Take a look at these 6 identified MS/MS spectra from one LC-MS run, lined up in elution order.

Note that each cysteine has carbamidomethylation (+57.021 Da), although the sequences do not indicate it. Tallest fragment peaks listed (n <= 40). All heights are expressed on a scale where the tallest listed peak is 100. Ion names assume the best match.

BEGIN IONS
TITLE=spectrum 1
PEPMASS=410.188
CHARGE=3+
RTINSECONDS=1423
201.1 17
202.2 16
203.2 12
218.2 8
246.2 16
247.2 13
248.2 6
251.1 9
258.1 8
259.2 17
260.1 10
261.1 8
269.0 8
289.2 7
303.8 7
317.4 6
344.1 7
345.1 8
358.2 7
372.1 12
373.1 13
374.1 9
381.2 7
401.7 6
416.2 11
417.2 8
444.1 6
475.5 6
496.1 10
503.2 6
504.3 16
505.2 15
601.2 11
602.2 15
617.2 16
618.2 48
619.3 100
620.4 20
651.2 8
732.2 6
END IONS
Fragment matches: 218.2 y2 +AK; 381.2 y3 +Y; 496.1 y4 +D; 416.2 b3 +FMH; 201.1 y2-NH3; 289.2 y5-H2O++; 358.2 b6-H2O++; 251.1 a2
Suggested sequence: FMHM[Oxidation]AVDYAK (85%)
Molecular formula: C55H81N13O15S2
Matched intensity: 14%
Bond coverage: 4 of 9
Measured neutral mass: 1227.542 Da

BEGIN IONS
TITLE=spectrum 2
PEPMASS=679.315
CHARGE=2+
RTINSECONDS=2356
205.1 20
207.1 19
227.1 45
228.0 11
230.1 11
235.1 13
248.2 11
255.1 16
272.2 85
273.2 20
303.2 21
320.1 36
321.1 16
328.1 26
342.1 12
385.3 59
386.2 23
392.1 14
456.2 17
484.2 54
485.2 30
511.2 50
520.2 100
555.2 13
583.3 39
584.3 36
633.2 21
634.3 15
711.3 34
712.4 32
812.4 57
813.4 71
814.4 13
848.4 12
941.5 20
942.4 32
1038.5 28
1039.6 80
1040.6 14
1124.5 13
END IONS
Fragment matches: 392.1 y3 +GCR; 633.2 y6 +GAL; 235.1 b2 +AY; 511.2 b4 +FE; 207.1 a2
Suggested sequence: AYFEDVGALGCR (90%)
Molecular formula: C59H88N16O19S
Matched intensity: 9%
Bond coverage: 4 of 11
Measured neutral mass: 1356.615 Da

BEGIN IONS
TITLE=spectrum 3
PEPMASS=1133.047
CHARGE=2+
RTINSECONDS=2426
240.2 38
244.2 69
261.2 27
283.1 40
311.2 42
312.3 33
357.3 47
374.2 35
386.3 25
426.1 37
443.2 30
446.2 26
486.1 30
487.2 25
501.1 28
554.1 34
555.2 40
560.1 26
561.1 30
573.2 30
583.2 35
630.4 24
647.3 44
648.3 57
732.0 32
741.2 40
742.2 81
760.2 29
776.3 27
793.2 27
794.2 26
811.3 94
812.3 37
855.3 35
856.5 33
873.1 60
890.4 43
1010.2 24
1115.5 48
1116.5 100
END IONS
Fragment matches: 446.2 y4; 583.2 y5 +H; 311.2 b2 +FY; 426.1 b3 +D; 554.1 b4 +Q; 811.3 b6 +KE; 793.2 b6-H2O; 890.4 b7-H2O; 283.1 a2; 812.3 b6 13C
Suggested sequence: FYDQKEPAVDDFNLHIADK (90%)
Molecular formula: C103H149N25O33
Matched intensity: 26%
Bond coverage: 6 of 18
Measured neutral mass: 2264.079 Da

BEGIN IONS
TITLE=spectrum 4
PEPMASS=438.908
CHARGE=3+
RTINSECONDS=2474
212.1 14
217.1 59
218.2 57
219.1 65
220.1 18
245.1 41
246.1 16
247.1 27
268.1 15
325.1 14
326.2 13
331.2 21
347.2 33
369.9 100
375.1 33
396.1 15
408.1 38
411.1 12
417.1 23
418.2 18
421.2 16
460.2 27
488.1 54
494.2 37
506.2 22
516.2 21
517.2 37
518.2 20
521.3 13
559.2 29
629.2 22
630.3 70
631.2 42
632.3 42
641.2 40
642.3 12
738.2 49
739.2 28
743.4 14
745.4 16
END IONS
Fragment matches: 331.2 y3 +LAK; 494.2 y4 +Y; 641.2 y5 +F; 738.2 y6 +P; 369.9 y6++; 506.2 b5; 411.1 b8++ +APF; 375.1 b4-H2O; 559.2 b6-H2O; 642.3 y5 13C; 739.2 y6 13C
Suggested sequence: YGTALAPFYLAK (99%)
Molecular formula: C65H95N13O16
Matched intensity: 31%
Bond coverage: 5 of 11
Measured neutral mass: 1313.702 Da

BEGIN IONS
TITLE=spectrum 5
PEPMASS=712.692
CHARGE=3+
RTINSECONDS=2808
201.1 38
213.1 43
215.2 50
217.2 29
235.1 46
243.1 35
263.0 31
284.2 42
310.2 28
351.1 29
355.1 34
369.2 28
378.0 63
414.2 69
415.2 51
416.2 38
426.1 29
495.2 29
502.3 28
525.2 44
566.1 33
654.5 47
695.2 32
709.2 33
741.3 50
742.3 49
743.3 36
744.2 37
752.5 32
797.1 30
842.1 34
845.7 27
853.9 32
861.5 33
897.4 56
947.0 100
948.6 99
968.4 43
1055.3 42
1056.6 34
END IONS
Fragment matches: 709.2 y6; 897.4 y8 +ST; 968.4 y9 +A; 1055.3 y10 +S; 797.1 y16++; 243.1 b2 +EL; 426.1 b4-H2O
Suggested sequence: ELSNVAPSGLISASTNFSEGR (90%)
Molecular formula: C90H146N26O34
Matched intensity: 16%
Bond coverage: 6 of 20
Measured neutral mass: 2135.054 Da

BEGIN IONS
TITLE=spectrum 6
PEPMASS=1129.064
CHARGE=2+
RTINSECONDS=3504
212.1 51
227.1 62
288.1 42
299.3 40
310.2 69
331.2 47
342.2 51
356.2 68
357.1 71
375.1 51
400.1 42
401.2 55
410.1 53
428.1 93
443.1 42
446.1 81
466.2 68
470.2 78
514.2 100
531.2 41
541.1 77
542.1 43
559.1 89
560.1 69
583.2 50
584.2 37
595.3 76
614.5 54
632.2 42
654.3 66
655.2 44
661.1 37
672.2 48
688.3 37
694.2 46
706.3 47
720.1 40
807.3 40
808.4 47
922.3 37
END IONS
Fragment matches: 310.2 y2 +YK; 466.2 y4 +GV; 595.3 y5 +E; 694.2 y6 +V; 807.3 y7 +L; 922.3 y8 +D; 614.5 y11++ +SSM; 331.2 b4; 446.1 b5 +D; 559.1 b6 +I; 672.2 b7 +L; 212.1 b3-H2O; 428.1 b5-H2O; 654.3 b7-H2O
Suggested sequence: ASATDILFPNSSMDLVEGVYK (99%)
Molecular formula: C100H157N23O34S
Matched intensity: 39%
Bond coverage: 11 of 20
Measured neutral mass: 2256.113 Da

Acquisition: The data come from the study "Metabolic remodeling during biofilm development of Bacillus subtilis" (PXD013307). Organism: Bacillus subtilis subsp. subtilis NCIB 3610 = ATCC 6051 = DSM 10. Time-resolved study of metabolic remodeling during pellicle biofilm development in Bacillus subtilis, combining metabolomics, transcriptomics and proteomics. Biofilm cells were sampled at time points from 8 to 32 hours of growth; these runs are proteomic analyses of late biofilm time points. Sample conditions: strain: NCIB 3610; material: pellicle biofilm cells; time: 32 h. Peptides were generated by digestion with trypsin. Ions fragmented via HCD. Fragments were measured at unit resolution, so match them within 0.5 m/z.